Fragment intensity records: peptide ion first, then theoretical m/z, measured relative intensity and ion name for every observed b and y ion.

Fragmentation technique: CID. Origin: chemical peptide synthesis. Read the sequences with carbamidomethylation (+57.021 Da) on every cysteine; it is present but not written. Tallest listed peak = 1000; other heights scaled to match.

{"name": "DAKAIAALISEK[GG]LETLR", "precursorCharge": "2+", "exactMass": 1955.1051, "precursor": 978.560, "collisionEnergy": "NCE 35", "mass": [288.203, 315.166, 386.203, 389.251, 499.287, 518.293, 542.306, 545.299, 570.325, 601.841, 631.377, 641.362, 658.383, 663.375, 693.901, 729.420, 754.446, 784.438, 785.962, 821.480, 834.962, 867.530, 873.515, 885.528, 891.504, 921.046, 954.562, 1002.558, 1083.604, 1089.590, 1202.674, 1315.758, 1325.742, 1386.795, 1438.826, 1457.832, 1567.869, 1570.916, 1641.953, 1668.917, 1782.001], "relInt": [20, 30, 110, 200, 140, 220, 20, 10, 160, 10, 200, 200, 30, 10, 40, 20, 370, 40, 40, 50, 60, 500, 270, 140, 20, 450, 180, 260, 100, 1000, 640, 340, 140, 360, 150, 390, 120, 130, 60, 50, 120], "ann": ["y2", "b3", "b4", "y3", "b5", "y4", "b11++", "y8++", "b6", "y9++", "y5", "b7", "y10++", "b12++", "y11++", "y12++", "b8", "b14++", "y13++", "y14++", "b15++", "b9", "y6", "y15++", "b16++", "y16++", "b10", "y7", "b11", "y8", "y9", "y10", "b12", "y11", "b13", "y12", "b14", "y13", "y14", "b15", "b16"]}

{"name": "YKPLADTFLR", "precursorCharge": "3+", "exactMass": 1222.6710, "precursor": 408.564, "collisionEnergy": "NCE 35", "mass": [175.119, 218.139, 268.663, 287.173, 288.203, 292.166, 326.177, 344.687, 395.211, 435.271, 466.764, 468.745, 502.302, 530.811, 536.319, 573.340, 651.346, 688.366, 789.414], "relInt": [77, 154, 461, 308, 769, 308, 231, 1000, 692, 1000, 539, 154, 77, 154, 615, 308, 385, 308, 77], "ann": ["y1", "y3++", "y4++", "b5++", "y2", "b2", "y5++", "b6++", "b7++", "y3", "y8++", "b8++", "b4", "y9++", "y4", "b5", "y5", "b6", "b7"]}

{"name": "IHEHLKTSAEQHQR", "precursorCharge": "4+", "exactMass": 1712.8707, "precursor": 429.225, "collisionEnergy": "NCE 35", "mass": [175.119, 220.622, 251.150, 284.651, 285.807, 303.178, 339.854, 362.188, 380.193, 382.868, 384.691, 399.883, 440.236, 445.569, 471.241, 478.731, 488.583, 509.277, 513.927, 517.252, 534.269, 542.778, 568.295, 573.799, 599.320, 630.336, 637.828, 667.850, 697.338, 732.371, 758.431], "relInt": [37, 74, 222, 86, 25, 136, 37, 74, 198, 62, 49, 86, 185, 99, 86, 383, 679, 37, 25, 136, 1000, 148, 37, 309, 62, 74, 62, 62, 25, 25, 12], "ann": ["y1", "y3++", "b2", "y4++", "y7+++", "y2", "b9+++", "y9+++", "b3", "b10+++", "y6++", "y10+++", "y3", "y11+++", "b12+++", "y8++", "y12+++", "b9++", "b13+++", "b4", "y13+++", "y9++", "y4", "b10++", "y10++", "b5", "b11++", "y11++", "y5", "y12++", "b6"]}

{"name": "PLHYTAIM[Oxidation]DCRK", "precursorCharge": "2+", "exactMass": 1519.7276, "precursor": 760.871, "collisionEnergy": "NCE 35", "mass": [303.214, 348.203, 463.245, 472.239, 511.266, 578.271, 587.273, 612.314, 655.803, 683.351, 687.818, 712.345, 725.307, 796.435, 838.391, 909.428, 943.471, 1010.476, 1058.498, 1173.539, 1310.598], "relInt": [91, 121, 515, 30, 151, 91, 61, 121, 1000, 182, 242, 151, 212, 151, 182, 273, 61, 485, 303, 394, 61], "ann": ["y2", "b3", "y3", "b8++", "b4", "y4", "y9++", "b5", "y10++", "b6", "b11++", "y11++", "y5", "b7", "y6", "y7", "b8", "y8", "b9", "y9", "y10"]}

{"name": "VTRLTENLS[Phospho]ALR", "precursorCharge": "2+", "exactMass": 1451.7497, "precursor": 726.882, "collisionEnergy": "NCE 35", "mass": [288.203, 357.224, 359.240, 407.725, 441.708, 464.267, 470.309, 492.232, 526.238, 548.774, 571.356, 583.284, 626.824, 639.323, 677.348, 700.399, 753.365, 814.442, 882.408, 927.526, 983.456, 1094.524, 1096.540, 1165.561, 1278.645], "relInt": [20, 140, 260, 10, 50, 30, 130, 20, 130, 50, 90, 60, 120, 30, 1000, 360, 140, 60, 60, 160, 80, 20, 70, 10, 120], "ann": ["y2", "b3", "y3", "b7++", "y7++", "b8++", "b4", "y8++", "y4", "y9++", "b5", "b10++", "y10++", "y5", "y11++", "b6", "y6", "b7", "y7", "b8", "y8", "b9", "y9", "b10", "b11"]}

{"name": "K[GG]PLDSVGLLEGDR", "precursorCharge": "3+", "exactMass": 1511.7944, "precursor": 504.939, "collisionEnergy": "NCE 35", "mass": [170.603, 175.119, 227.145, 284.658, 290.146, 295.151, 328.174, 340.198, 347.167, 351.693, 377.708, 380.203, 406.219, 429.738, 453.282, 462.761, 473.254, 476.210, 519.303, 568.309, 583.824, 587.309, 589.294, 612.335, 635.836, 655.341, 669.849, 702.378, 754.409, 759.400, 811.431, 924.515], "relInt": [20, 30, 20, 20, 40, 210, 20, 20, 800, 80, 70, 130, 40, 30, 210, 610, 20, 1000, 700, 50, 620, 20, 510, 40, 30, 50, 40, 40, 160, 130, 70, 150], "ann": ["b2++", "y1", "b3++", "b4++", "y2", "y5++", "b5++", "b2", "y3", "y6++", "b6++", "y7++", "b7++", "y8++", "b3", "b8++", "y9++", "y4", "b9++", "b4", "b10++", "y11++", "y5", "b11++", "y12++", "b5", "b12++", "y6", "b6", "y7", "b7", "b8"]}

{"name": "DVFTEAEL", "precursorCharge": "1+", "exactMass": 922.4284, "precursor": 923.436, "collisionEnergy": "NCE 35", "mass": [461.224, 463.219, 562.272, 592.261, 663.298, 709.340, 792.341], "relInt": [20, 30, 60, 120, 360, 90, 1000], "ann": ["y4", "b4", "y5", "b5", "b6", "y6", "b7"]}

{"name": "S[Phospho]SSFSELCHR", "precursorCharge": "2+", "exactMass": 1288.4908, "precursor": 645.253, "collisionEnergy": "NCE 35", "mass": [312.178, 342.070, 357.671, 401.187, 472.209, 474.721, 558.197, 585.293, 714.335, 801.367, 948.436, 1115.386], "relInt": [70, 10, 10, 40, 200, 1000, 290, 200, 100, 220, 490, 30], "ann": ["y2", "b3", "y5++", "y6++", "y3", "y7++", "b9++", "y4", "y5", "y6", "y7", "b9"]}

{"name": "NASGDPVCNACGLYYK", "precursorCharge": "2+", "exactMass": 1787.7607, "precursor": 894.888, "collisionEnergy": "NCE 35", "mass": [310.176, 445.168, 473.239, 542.221, 586.324, 624.281, 641.289, 643.345, 672.807, 730.321, 758.832, 801.320, 802.348, 803.376, 837.866, 874.413, 915.362, 986.400, 988.456, 1146.430, 1148.486, 1203.452, 1247.555, 1316.536, 1344.608, 1459.634, 1479.599, 1516.656, 1603.688, 1642.662], "relInt": [90, 180, 270, 20, 30, 60, 140, 190, 580, 70, 120, 80, 510, 250, 120, 140, 30, 70, 230, 60, 550, 20, 50, 140, 1000, 60, 80, 140, 40, 40], "ann": ["y2", "b5", "y3", "b6", "y4", "y10++", "b7", "y5", "y11++", "y12++", "y13++", "b8", "y14++", "y6", "y15++", "y7", "b9", "b10", "y8", "b11", "y9", "b12", "y10", "b13", "y11", "y12", "b14", "y13", "y14", "b15"]}

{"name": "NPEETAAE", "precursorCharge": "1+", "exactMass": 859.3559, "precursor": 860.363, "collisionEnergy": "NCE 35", "mass": [341.146, 470.188, 520.225, 571.236, 642.273, 649.268, 713.310, 746.320], "relInt": [50, 220, 10, 80, 580, 30, 1000, 90], "ann": ["b3", "b4", "y5", "b5", "b6", "y6", "b7", "y7"]}

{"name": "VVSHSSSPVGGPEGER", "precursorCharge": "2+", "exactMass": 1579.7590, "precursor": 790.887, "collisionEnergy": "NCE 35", "mass": [361.183, 423.235, 469.241, 490.226, 492.741, 510.267, 579.773, 587.278, 597.299, 639.310, 644.300, 648.302, 684.331, 691.818, 701.321, 741.353, 800.390, 880.452, 897.442, 937.474, 984.474, 994.495, 1071.506, 1158.539, 1220.591, 1277.612, 1295.597, 1382.630, 1406.655], "relInt": [100, 90, 10, 10, 50, 150, 110, 90, 90, 170, 170, 420, 280, 870, 410, 80, 40, 220, 1000, 100, 410, 70, 620, 690, 90, 20, 40, 80, 80], "ann": ["y3", "b4", "b10++", "y4", "y10++", "b5", "y12++", "y5", "b6", "b14++", "y6", "y13++", "b7", "y14++", "y7", "y15++", "y8", "b9", "y9", "b10", "y10", "b11", "y11", "y12", "b13", "b14", "y13", "y14", "b15"]}

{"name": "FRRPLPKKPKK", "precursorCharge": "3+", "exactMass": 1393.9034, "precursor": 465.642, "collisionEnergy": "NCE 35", "mass": [448.285, 460.278, 512.332, 624.906], "relInt": [30, 1000, 70, 220], "ann": ["b7++", "b3", "b8++", "b10++"]}

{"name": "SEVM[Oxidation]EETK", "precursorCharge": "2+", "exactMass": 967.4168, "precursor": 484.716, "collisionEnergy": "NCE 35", "mass": [147.113, 217.082, 248.160, 316.150, 377.203, 441.200, 463.186, 506.246, 592.228, 653.281, 721.271, 752.349, 822.319], "relInt": [20, 410, 100, 80, 340, 40, 70, 110, 20, 360, 70, 1000, 70], "ann": ["y1", "b2", "y2", "b3", "y3", "y7++", "b4", "y4", "b5", "y5", "b6", "y6", "b7"]}